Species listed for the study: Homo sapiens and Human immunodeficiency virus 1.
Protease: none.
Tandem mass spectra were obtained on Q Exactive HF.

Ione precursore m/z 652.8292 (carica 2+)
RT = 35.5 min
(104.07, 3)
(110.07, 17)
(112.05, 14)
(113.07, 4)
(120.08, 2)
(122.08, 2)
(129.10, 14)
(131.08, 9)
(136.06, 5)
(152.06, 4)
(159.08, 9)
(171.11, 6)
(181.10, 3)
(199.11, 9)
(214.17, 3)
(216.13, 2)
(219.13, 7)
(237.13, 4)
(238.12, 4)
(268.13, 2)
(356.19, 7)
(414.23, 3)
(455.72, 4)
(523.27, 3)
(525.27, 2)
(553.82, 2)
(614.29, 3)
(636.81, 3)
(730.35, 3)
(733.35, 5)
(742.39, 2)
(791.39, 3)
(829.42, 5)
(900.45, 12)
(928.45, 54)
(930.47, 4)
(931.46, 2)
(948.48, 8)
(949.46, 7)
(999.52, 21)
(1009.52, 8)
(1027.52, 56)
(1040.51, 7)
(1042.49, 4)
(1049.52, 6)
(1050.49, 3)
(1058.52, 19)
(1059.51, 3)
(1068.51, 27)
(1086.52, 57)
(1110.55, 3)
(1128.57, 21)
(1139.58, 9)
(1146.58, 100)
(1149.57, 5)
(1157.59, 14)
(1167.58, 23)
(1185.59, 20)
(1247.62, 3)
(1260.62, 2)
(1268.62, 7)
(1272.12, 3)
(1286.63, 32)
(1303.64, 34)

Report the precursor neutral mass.
The expression (m/z − 1.00728) × 2 evaluates to 1303.644 Da.

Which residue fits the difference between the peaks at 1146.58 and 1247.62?
The separation is 101.04, consistent with threonine (T) at residue mass 101.05.

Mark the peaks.
- 219.13: y_2
- 356.19: y_3
- 733.35: y_6
- 948.48: y_8
- 1049.52: y_9
- 525.27: y_9^2+
- 1146.58: y_10
- 1247.62: y_11
- 159.08: b_2
- 949.46: b_9
- 1086.52: b_10
- 1185.59: b_11
- 614.29: y_5-18
- 930.47: y_8-18
- 1128.57: y_10-18
- 238.12: b_3-18
- 931.46: b_9-18
- 1068.51: b_10-18
- 1167.58: b_11-18
- 131.08: a_2
- 1058.52: a_10
- 1157.59: a_11
- 171.11: int(TP-28)
- 181.10: int(TP-18)
- 199.11: int(TP)
- 216.13: int(SK)
- 237.13: int(HV)
- 414.23: int(PTSK)
- 110.07: immonium H
- 120.08: immonium F

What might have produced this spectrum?
1. GTPTSKTFEHVT	99%

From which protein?
26S proteasome non-ATPase regulatory subunit 7 (PSMD7, P51665, Homo sapiens), residues 148 to 159.

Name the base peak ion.
Identity of m/z 1146.58: y_10 - the last 10 residues (PTSKTFEHVT), charge 1+.

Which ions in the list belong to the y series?
y2, y3, y6, y8, y9, y10 and y11.